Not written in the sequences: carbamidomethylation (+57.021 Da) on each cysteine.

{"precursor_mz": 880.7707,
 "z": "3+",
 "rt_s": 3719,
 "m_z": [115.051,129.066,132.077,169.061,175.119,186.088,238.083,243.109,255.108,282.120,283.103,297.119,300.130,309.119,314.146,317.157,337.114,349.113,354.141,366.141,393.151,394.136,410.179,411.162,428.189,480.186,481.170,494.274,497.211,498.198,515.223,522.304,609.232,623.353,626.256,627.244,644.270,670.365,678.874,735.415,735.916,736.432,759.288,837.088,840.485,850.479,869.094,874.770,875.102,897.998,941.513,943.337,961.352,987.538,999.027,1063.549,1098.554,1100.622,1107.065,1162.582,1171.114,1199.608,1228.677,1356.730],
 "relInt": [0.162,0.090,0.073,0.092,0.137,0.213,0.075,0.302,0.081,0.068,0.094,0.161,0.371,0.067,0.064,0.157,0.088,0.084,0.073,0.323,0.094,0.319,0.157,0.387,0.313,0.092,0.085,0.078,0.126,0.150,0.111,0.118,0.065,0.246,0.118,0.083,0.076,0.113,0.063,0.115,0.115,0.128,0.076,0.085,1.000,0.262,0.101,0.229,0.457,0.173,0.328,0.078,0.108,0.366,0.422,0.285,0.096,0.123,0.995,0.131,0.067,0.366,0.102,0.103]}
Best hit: GGQGQSEDSDPLLQQIHNITSFIR
Reliability: 99%
Calculated monoisotopic mass: 2639.2940 Da | Mass error: -1.4 ppm | Intensity explained: 80% | Source protein: Rabenosyn-5 (RBSN, Q9H1K0) | Taxon: Homo sapiens | Observed mass: 2639.290 Da | Order not fixed by the main ion series: P11-L12, S21-I23
Fragment ions: 115.051 b2; 175.119 y1; 186.088 int(GQ); 243.109 b3; 282.120 b4-18; 283.103 b4-17; 300.130 b4; 314.146 int(QGQ); 410.179 b5-18; 411.162 b5-17; 428.189 b5; 494.274 y8^2; 497.211 b6-18; 498.198 b6-17; 515.223 b6; 522.304 y4; 623.353 y5; 626.256 b7-18; 644.270 b7; 670.365 y11-17^2; 678.874 y11^2; 735.415 y12^2; 735.916 y12^2 iso1; 736.432 y6; 759.288 b8; 840.485 y14^2; 850.479 y7; 874.770 precursor-18^3; 875.102 precursor-17^3; 897.998 y15^2; 941.513 y16^2; 943.337 b10-18; 961.352 b10; 987.538 y8; 999.027 y17^2; 1063.549 y18^2; 1098.554 y19-17^2; 1100.622 y9; 1107.065 y19^2; 1162.582 y20-17^2; 1199.608 y21^2; 1228.677 y10; 1356.730 y11

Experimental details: This sample is of Homo sapiens origin. Which fragmentation method? HCD.